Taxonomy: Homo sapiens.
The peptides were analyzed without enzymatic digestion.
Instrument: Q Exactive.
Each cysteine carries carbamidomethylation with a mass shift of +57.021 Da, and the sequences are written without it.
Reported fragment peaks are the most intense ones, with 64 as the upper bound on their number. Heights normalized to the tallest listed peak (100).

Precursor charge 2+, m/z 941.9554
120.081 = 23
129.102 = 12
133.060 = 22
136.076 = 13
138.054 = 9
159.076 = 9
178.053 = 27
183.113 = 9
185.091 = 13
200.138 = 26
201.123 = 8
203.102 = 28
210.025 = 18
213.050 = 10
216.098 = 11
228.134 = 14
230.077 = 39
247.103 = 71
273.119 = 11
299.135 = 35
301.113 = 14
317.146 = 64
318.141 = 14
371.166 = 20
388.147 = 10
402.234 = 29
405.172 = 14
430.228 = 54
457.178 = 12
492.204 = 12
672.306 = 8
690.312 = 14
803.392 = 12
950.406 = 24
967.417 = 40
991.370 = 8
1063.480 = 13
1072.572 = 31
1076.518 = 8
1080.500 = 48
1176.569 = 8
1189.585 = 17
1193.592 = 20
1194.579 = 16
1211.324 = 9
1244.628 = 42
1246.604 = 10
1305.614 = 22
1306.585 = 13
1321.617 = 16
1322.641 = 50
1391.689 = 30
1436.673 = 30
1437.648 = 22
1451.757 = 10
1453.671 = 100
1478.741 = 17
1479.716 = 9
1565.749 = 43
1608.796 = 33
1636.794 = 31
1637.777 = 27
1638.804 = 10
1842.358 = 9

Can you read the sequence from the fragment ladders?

Precursor (2+) at m/z 941.9554: neutral mass 1881.896 Da.

y fragments, read from the C-terminus, starting with one water and one proton (19.018):
y1 133.060: +114.042 = N
y2 247.103: +114.043 = N
y3 318.141: +71.038 = A
y4 405.172: +87.031 = S
y5 492.204: +87.032 = S
y(n) 967.417: +475.213 = a gap, not read here
y(n) 1080.500: +113.083 = L/I
y(n) 1193.592: +113.092 = L/I
y(n) 1322.641: +129.049 = E
y(n) 1453.671: +131.030 = M
From the end of the y ladder to the whole peptide (MH+): 429.23 = a gap, not read here

b ladder, starting at 1.007 for a proton, read from the N-terminus:
b2 203.102: +202.095 = a gap that may be A + M, or T + T (this step gives no order)
b3 317.146: +114.044 = N
b4 430.228: +113.082 = L/I
b6 690.312: +260.084 = a gap that may be E + M (this step gives no order)
b7 803.392: +113.080 = L/I
b9 1072.572: +269.180 = a gap that may be L/I + R (this step gives no order)
b11 1244.628: +172.056 = a gap that may be D + G (this step gives no order)
b12 1391.689: +147.061 = F
b14 1565.749: +174.060 = a mass that would fit S + S
b15 1636.794: +71.045 = A
From the last b ion to the whole peptide (MH+ - H2O): 228.10 = a gap that may be D + L/I, or E + V, or M + P, or N + N (this step gives no order)

b 1072.572 plus y 967.417 differs from the neutral mass plus two protons by 156.08 = R

What the steps support is [202.095]NLMELLR[172.056]FSSANN; they leave the rest open. Mass does not tell L from I, so L stands for either.

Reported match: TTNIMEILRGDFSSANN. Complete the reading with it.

- TT: calculated 202.095, observed 202.095
- GD: calculated 172.048, observed 172.056
Calculated mass 1881.889 Da; observed 1881.896 Da.

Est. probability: 99%
Peak assignments:
120.08: imm. F
133.06: y1
159.08: internal-SA
185.09: b2-H2O
200.14: internal-NI-CO
203.10: b2
216.10: internal-TN
228.13: internal-NI
230.08: y2-NH3
247.10: y2
273.12: internal-SAN
299.14: b3-H2O
301.11: y3-NH3
317.15: b3
318.14: y3
388.15: y4-NH3
402.23: a4
405.17: y4
430.23: b4
492.20: y5
672.31: b6-H2O
690.31: b6
803.39: b7
950.41: y9-NH3
967.42: y9
1063.48: y10-NH3
1072.57: b9
1080.50: y10
1176.57: y11-NH3
1193.59: y11
1244.63: b11
1305.61: y12-NH3
1322.64: y12
1391.69: b12
1453.67: y13
1478.74: b13
1565.75: b14
1608.80: a15
1636.79: b15